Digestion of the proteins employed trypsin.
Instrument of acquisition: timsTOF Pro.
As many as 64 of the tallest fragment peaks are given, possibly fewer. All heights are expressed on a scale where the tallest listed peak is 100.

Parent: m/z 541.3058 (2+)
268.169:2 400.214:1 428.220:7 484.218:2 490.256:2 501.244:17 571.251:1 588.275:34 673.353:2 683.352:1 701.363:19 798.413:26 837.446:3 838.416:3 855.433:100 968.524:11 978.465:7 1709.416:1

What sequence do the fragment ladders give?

Given a precursor m/z of 541.3058 and a charge of 2+, the neutral mass equals 1080.597 Da.

y-ion series, C-terminus onward, starting at 19.018 (water plus a proton):
y? 501.244: +482.226 = a stretch of undetermined residues
y? 588.275: +87.031 = S
y? 701.363: +113.088 = L/I
y? 798.413: +97.050 = P
y? 855.433: +57.020 = G
y? 968.524: +113.091 = L/I
From the final y ion to the whole peptide (MH+): 113.08 = L/I

Combined: LLGPLS[482.226 Da]. These steps give only the mass of each gap. Any L could be I.

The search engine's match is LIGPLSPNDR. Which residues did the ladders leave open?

The gap of 482.226 is PNDR, calculated 482.224.
The whole peptide comes to 1080.593 Da, against 1080.597 measured.

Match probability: 0.99
Fragment matches: {"268.169": "int. IGP", "428.220": "y8(2+)", "484.218": "y4-NH3", "501.244": "y4", "571.251": "y5-NH3", "588.275": "y5", "683.352": "y6-H2O", "701.363": "y6", "798.413": "y7", "838.416": "y8-NH3", "855.433": "y8", "968.524": "y9"}